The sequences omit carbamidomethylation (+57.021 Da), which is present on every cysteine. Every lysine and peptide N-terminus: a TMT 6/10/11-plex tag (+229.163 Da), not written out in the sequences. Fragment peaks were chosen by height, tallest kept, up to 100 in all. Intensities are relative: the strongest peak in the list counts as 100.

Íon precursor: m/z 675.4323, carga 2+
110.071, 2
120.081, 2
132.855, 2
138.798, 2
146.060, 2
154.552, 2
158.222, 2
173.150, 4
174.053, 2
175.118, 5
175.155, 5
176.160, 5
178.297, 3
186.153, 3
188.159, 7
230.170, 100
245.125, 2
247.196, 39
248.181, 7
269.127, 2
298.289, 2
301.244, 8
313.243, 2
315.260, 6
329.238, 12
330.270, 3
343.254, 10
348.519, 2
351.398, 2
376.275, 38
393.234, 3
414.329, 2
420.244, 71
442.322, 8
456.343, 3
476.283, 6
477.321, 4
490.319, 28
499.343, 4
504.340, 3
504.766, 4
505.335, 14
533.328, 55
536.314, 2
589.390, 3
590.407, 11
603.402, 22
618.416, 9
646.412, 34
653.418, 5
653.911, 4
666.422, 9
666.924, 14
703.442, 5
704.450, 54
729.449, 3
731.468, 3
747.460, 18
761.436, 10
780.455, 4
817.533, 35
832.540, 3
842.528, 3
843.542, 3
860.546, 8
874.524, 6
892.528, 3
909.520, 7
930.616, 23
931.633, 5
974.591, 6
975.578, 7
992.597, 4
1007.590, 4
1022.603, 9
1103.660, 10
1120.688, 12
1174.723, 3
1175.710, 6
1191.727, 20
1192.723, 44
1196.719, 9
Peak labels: 230.170 -> intact tag | 376.275 -> y1 | 420.244 -> b1 | 490.319 -> y2 | 505.335 -> a2 | 533.328 -> b2 | 603.402 -> y3 | 618.416 -> a3 | 646.412 -> b3 | 666.422 -> precursor-H2O²⁺ | 666.924 -> precursor-NH3²⁺ | 704.450 -> y4 | 729.449 -> b4-H2O | 747.460 -> b4 | 817.533 -> y5 | 842.528 -> b5-H2O | 860.546 -> b5 | 930.616 -> y6 | 974.591 -> b6
Proposed peptides:
1) W(+3.99)LITLNK | high, 90%
Mods: oxidation to kynurenine on W1
Precursor mass error: +1.2 ppm
Bonds covered: 6 of 6
Stretches of unproven order: none

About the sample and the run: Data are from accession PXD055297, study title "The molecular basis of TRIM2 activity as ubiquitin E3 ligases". The study's record names Homo sapiens and Mus musculus. Experimental condition: method: TMT isobaric labelling, high pH reversed-phase fractionation, nanoLC-MS/MS DDA; fraction: fraction 7. The proteins underwent trypsin digestion. MS2 fragmentation method: HCD.